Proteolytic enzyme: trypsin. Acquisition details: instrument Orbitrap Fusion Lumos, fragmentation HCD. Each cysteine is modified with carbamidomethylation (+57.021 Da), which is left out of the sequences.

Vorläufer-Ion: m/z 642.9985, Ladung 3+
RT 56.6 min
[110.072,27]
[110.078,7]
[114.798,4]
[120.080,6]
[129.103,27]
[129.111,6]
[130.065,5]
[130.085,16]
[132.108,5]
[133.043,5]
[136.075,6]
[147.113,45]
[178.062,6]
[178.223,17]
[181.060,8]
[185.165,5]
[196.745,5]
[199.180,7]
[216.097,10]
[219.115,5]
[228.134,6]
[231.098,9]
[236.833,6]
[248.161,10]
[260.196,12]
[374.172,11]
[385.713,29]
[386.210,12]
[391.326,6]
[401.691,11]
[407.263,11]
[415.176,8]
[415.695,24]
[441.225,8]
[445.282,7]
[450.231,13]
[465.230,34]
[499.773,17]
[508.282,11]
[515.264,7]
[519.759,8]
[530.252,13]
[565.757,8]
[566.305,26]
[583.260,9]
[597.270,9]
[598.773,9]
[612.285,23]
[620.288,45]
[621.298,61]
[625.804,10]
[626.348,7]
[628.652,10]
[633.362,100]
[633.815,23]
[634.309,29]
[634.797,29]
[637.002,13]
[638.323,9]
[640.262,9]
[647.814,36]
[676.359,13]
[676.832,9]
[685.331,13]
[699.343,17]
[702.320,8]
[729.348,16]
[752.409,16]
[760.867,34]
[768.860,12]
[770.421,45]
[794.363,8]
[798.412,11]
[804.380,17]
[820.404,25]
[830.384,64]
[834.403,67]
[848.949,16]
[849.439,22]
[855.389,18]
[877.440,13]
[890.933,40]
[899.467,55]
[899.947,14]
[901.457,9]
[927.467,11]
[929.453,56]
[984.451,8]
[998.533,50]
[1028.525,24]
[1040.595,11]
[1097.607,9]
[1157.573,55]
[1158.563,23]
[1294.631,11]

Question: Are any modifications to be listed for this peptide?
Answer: Negative.

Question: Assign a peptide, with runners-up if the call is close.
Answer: TEARPGSMVVEHPEFLK 99%

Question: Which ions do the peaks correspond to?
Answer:
m/z 633.362: y5
m/z 834.403: b15^2
m/z 830.384: b8
m/z 929.453: b9
m/z 899.467: y7
m/z 1157.573: b11
m/z 998.533: y8
m/z 147.113: y1
m/z 770.421: y6
m/z 890.933: b16^2
m/z 647.814: b12^2
m/z 465.230: b9^2
m/z 760.867: b14^2
m/z 385.713: y6^2
m/z 110.072: H immonium
m/z 129.103: y1-H2O
m/z 566.305: y15^3
m/z 1028.525: b10
m/z 415.695: b8^2
m/z 699.343: b7
m/z 499.773: y8^2
m/z 130.085: y1-NH3
m/z 848.949: y15^2
m/z 752.409: y6-H2O
m/z 637.002: parent-H2O^3
m/z 450.231: y7^2
m/z 260.196: y2
m/z 407.263: y3
m/z 374.172: int. PEF
m/z 1294.631: b12
m/z 901.457: a9
m/z 1097.607: y9
m/z 231.098: b2
m/z 441.225: y7-H2O^2
m/z 120.080: F immonium